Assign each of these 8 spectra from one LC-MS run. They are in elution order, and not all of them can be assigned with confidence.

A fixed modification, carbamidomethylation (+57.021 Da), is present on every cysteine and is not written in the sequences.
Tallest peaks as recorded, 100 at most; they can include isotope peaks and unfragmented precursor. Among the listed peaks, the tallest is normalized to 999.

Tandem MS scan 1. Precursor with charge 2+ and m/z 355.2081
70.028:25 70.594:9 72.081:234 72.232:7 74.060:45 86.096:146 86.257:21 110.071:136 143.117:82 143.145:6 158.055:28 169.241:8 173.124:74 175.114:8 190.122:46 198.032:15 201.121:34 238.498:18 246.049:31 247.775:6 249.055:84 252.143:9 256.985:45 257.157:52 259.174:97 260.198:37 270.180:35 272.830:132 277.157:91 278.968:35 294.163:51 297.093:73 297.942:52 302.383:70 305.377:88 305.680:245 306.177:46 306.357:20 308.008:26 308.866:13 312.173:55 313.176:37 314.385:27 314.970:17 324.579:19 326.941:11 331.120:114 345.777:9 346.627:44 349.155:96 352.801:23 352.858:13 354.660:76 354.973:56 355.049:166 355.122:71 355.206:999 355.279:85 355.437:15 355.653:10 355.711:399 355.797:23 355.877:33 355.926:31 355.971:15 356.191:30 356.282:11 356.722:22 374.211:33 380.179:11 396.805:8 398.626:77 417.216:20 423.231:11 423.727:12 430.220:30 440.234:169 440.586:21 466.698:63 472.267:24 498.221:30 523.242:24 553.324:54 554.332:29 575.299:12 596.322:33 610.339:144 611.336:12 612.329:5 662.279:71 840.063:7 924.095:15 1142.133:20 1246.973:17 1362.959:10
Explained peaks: none
Hits: no confident match

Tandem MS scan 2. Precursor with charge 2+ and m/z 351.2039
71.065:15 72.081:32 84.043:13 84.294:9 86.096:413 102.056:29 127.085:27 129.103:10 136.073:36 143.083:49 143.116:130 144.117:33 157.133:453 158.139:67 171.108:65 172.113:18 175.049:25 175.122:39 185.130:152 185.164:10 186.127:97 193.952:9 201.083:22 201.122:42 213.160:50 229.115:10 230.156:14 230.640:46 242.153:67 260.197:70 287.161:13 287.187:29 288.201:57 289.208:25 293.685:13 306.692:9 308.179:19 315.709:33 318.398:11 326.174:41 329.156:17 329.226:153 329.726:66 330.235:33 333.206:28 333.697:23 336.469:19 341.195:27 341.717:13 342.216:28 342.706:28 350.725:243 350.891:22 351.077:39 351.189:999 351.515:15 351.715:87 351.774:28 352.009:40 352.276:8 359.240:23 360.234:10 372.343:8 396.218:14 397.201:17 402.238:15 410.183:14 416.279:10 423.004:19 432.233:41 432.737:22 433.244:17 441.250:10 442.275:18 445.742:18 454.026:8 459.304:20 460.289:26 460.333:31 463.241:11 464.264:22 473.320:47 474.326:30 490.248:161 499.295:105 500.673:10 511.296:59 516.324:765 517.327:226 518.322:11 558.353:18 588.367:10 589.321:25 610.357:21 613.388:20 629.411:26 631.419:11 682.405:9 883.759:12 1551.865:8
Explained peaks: none
Hits: no confident match

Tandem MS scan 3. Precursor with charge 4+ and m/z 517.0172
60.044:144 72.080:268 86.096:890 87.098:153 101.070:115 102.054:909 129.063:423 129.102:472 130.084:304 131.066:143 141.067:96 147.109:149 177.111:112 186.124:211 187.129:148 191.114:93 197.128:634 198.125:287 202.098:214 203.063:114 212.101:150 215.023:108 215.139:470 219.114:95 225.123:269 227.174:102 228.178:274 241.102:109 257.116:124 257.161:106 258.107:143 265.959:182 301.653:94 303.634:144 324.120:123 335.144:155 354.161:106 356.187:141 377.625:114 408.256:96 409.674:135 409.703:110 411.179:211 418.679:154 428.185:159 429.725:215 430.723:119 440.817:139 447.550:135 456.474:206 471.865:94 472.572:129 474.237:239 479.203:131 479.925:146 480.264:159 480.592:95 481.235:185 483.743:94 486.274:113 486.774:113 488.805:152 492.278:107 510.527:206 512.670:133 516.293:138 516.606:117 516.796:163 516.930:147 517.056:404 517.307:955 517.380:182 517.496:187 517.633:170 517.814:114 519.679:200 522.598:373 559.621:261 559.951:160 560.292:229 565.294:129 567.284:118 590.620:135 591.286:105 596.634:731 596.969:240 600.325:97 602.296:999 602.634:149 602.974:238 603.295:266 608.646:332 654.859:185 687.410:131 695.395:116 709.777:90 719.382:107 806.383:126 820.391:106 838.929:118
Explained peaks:
* 72.08 = immonium V
* 86.10 = immonium L/I
* 87.10 = immonium L/I iso1
* 101.07 = immonium Q
* 102.05 = a1
* 129.10 = y1-18
* 130.08 = y1-17
* 215.14 = a2
* 225.12 = b2-18
* 257.16 = internal AGK
* 301.65 = y5^2
* 354.16 = b3-18
* 429.73 = y8^2
* 479.93 = y13^3
* 480.26 = y13^3 iso1
* 486.27 = y9^2
* 486.77 = y9^2 iso1
* 565.29 = y15^3
* 600.33 = y11^2
* 602.30 = y5
* 603.30 = y5 iso1
* 719.38 = y13^2
* 838.93 = y15-17^2
Hits: {"ELEQQTHEVLAGKPPTCK": "90%"}
Modified residues: only the fixed ones; Chemical formula: C88H145N25O30S

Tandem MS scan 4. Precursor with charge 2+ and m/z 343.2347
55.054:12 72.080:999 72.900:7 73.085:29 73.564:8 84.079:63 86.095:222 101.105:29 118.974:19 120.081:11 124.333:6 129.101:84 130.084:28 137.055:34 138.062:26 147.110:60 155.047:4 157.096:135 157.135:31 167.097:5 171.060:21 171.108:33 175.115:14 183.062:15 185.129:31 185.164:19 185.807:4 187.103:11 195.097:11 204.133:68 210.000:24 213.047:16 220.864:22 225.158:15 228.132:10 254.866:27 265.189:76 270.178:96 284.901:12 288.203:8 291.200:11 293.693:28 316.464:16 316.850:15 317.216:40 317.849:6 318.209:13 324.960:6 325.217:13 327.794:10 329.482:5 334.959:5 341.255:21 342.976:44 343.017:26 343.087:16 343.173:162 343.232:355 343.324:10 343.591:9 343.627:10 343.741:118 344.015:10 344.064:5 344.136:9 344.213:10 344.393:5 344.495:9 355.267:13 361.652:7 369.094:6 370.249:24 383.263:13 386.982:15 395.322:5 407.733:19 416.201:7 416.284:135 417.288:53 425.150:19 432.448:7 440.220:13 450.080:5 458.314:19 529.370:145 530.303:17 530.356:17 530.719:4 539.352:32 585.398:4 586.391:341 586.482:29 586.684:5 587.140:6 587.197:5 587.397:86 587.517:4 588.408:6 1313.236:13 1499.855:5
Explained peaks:
* 72.08 = immonium V
* 84.08 = immonium K-17
* 86.10 = immonium L/I
* 101.11 = immonium K
* 129.10 = a2
* 130.08 = y1-17
* 147.11 = y1
* 157.10 = b2
* 187.10 = y2-17
* 204.13 = y2
* 265.19 = y5^2
* 270.18 = b3
* 293.69 = y6^2
* 317.22 = y3
* 343.23 = p^2
* 383.26 = internal GLVI
* 416.28 = y4
* 417.29 = y4 iso1
* 529.37 = y5
* 539.35 = b6
* 586.39 = y6
Hits: {"VGLVIGK": "95%"}
Modified residues: none; Chemical formula: C32H60N8O8

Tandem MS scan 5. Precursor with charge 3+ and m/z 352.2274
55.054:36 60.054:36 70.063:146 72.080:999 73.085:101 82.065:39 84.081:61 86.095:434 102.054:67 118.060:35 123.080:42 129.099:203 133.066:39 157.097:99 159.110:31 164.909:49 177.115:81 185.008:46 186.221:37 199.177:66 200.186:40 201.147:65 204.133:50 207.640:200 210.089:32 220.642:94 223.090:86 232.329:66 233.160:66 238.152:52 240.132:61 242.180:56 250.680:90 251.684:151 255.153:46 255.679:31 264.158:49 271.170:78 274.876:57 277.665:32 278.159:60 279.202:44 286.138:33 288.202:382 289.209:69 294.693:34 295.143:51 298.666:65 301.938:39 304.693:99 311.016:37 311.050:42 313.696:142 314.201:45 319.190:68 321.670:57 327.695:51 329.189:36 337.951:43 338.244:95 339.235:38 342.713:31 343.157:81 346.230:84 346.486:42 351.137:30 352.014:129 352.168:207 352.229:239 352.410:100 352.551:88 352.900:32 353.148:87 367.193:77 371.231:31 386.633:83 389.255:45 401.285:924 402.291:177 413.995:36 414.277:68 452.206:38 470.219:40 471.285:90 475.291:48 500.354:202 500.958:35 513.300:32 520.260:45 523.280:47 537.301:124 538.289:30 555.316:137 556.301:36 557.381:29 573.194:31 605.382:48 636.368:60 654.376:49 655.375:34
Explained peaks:
* 72.08 = immonium V
* 73.09 = immonium V iso1
* 86.10 = immonium L/I
* 157.10 = internal GV
* 201.15 = y3^2
* 250.68 = y4^2
* 278.16 = b5^2
* 288.20 = y2
* 289.21 = y2 iso1
* 327.70 = b6^2
* 401.29 = y3
* 402.29 = y3 iso1
* 500.35 = y4
* 537.30 = b5-18
* 538.29 = b5-17
* 555.32 = b5
* 557.38 = y5
* 636.37 = b6-18
* 654.38 = b6
* 655.38 = b6 iso1
Hits: {"GQRRGVLIR": "65%", "something else": "35%"}

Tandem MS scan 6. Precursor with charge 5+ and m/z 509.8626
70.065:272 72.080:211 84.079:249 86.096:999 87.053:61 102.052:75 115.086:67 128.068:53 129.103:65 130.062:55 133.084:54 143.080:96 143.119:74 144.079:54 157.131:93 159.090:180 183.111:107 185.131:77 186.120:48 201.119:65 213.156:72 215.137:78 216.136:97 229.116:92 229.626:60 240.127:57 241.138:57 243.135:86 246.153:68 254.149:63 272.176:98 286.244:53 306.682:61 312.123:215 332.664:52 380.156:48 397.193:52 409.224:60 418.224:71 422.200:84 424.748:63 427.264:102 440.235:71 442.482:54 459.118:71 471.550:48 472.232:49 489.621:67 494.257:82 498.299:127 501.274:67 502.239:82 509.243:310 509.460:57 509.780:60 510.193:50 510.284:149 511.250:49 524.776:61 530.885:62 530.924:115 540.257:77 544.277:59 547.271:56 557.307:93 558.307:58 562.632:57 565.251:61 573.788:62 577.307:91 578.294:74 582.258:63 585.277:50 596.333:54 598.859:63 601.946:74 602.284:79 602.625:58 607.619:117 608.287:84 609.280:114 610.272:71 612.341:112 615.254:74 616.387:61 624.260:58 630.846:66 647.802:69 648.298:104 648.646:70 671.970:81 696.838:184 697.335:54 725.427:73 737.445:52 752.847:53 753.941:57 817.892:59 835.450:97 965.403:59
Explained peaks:
* 70.07 = immonium P
* 72.08 = immonium V
* 86.10 = immonium L/I
* 129.10 = y1-18
* 159.09 = immonium W
* 241.14 = b5-17^2
* 306.68 = b6^2
* 427.26 = b4
* 498.30 = b5
* 547.27 = y9^2
* 557.31 = y5
* 558.31 = y5 iso1
* 607.62 = y15^3
* 612.34 = b6
* 696.84 = y12^2
* 697.34 = y12^2 iso1
* 725.43 = b7
* 752.85 = y13-17^2
* 817.89 = y14^2
Hits: {"KQAVANLWIEVEAHHFDPNAQK": "90%"}
Modified residues: none; Chemical formula: C115H173N33O33

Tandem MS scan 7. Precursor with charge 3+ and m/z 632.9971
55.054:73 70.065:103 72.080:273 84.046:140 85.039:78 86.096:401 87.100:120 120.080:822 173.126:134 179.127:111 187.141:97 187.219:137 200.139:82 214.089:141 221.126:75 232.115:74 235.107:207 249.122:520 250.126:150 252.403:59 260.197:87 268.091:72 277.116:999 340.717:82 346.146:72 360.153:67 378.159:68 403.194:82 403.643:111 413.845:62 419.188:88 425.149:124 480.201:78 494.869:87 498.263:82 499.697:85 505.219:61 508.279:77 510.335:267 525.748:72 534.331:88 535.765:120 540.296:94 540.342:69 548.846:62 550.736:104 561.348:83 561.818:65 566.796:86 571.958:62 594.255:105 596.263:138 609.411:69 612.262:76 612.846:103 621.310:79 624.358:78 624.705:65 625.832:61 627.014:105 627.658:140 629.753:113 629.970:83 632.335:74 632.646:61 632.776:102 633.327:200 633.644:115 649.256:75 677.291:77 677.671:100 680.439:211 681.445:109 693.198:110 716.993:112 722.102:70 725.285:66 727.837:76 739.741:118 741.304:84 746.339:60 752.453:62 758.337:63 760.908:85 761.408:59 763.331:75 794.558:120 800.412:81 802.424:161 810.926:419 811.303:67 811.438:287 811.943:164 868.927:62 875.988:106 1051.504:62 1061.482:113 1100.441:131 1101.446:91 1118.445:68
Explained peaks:
* 72.08 = immonium V
* 86.10 = immonium L/I
* 120.08 = immonium F
* 235.11 = internal FS
* 249.12 = a2
* 250.13 = a2 iso1
* 260.20 = y2
* 277.12 = b2
* 340.72 = y6^2
* 360.15 = b3-18
* 378.16 = b3
* 510.34 = y4
* 594.26 = b5-18
* 609.41 = y5
* 612.26 = b5
* 680.44 = y6
* 681.45 = y6 iso1
* 802.42 = y14-17^2
* 810.93 = y14^2
* 1100.44 = b9-18
* 1101.45 = b9-18 iso1
* 1118.45 = b9
Hits: {"FETFSFEETVAVLHLK": "99%"}
Modified residues: none; Chemical formula: C90H133N19O26

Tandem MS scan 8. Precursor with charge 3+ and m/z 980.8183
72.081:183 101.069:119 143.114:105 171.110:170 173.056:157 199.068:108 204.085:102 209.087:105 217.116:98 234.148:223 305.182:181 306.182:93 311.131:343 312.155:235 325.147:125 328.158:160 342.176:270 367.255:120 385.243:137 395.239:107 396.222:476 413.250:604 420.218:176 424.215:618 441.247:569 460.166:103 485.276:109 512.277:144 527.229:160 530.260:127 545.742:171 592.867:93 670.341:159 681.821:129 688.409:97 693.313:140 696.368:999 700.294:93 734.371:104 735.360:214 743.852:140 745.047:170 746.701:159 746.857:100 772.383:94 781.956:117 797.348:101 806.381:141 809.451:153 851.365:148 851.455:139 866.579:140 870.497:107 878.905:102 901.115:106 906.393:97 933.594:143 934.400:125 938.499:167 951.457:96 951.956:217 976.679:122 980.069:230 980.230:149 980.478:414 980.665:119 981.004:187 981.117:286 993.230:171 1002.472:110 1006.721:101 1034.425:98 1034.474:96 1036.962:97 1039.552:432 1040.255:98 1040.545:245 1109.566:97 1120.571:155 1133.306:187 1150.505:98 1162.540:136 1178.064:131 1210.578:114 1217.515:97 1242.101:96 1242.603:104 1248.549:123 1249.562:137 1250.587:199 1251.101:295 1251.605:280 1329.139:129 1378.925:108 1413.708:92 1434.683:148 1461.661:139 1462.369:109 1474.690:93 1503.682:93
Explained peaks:
* 72.08 = immonium V
* 101.07 = immonium Q
* 171.11 = b2
* 217.12 = y2-17
* 234.15 = y2
* 305.18 = y3
* 312.16 = internal VPD
* 325.15 = b4-17
* 342.18 = b4
* 396.22 = y7-18^2
* 413.25 = a5
* 424.22 = b5-17
* 441.25 = b5
* 670.34 = y12^2
* 696.37 = y6
* 700.29 = internal PDVVEC
* 734.37 = y13^2
* 735.36 = b8-17
* 809.45 = y7
* 851.46 = b9
* 938.50 = y8
* 1036.96 = y18-17^2
* 1039.55 = y9
* 1242.10 = y22-17^2
* 1242.60 = y22-17^2 iso1
* 1250.59 = y22^2
Hits: {"GLNGVPDVVECSFVQSNVTELPFFASK": "99%"}
Modified residues: only the fixed ones; Chemical formula: C132H202N32O42S

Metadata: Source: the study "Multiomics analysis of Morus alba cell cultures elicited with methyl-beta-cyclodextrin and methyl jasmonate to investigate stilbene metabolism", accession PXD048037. Organism of origin: Morus alba. Sample conditions: material: suspension culture cells; extract: total protein, phenol extraction, tryptic digest. Protein cleavage by trypsin. The fragmentation method was CID, and the measurements were made on 6550 iFunnel Q-TOF LC/MS.